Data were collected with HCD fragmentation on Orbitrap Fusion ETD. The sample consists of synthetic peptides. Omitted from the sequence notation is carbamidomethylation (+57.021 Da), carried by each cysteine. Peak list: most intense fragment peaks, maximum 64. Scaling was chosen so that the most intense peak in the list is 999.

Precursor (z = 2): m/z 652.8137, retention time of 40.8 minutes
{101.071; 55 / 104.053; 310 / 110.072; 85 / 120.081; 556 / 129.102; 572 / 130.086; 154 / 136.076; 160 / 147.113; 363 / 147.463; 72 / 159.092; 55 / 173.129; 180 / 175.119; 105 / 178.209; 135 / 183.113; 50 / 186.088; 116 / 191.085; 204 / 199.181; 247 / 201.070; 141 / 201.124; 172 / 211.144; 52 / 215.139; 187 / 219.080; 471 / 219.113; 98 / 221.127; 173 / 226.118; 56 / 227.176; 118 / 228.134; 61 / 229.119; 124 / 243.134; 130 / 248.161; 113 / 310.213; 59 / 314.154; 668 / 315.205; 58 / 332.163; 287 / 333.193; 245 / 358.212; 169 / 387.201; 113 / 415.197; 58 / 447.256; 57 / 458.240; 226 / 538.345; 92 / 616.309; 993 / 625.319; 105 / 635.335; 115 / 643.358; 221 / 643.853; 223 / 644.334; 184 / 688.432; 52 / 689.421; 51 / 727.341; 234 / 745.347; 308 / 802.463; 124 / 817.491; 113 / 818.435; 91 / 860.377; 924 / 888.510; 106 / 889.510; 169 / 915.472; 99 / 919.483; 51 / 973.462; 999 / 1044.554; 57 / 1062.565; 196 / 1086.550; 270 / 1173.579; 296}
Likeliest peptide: MSILDEPGEWK
Reliability: 0.99
Monoisotopic mass: 1303.6118 Da | Precursor mass error: +0.8 ppm | Intensity explained: 63% | Measured neutral mass: 1303.613 Da | Peptide ends: one end was not made by the enzyme | Order not fixed by the main ion series: P7-E9
Peak assignments: {"imm. M": 104.053, "y1-H2O": 129.102, "y1-NH3": 130.086, "y1": 147.113, "imm. W": 159.092, "int. SI-CO": 173.129, "int. SI-H2O": 183.113, "a2": 191.085, "int. IL-CO": 199.181, "b2-H2O": 201.070, "int. SI": 201.124, "b2": 219.080, "int. IL": 227.176, "int. LD": 229.119, "b3-H2O": 314.154, "b3": 332.163, "y2": 333.193, "y5": 616.309, "y6-H2O": 727.341, "y6": 745.347, "y7": 860.377, "y8": 973.462, "y9": 1086.550, "y10": 1173.579}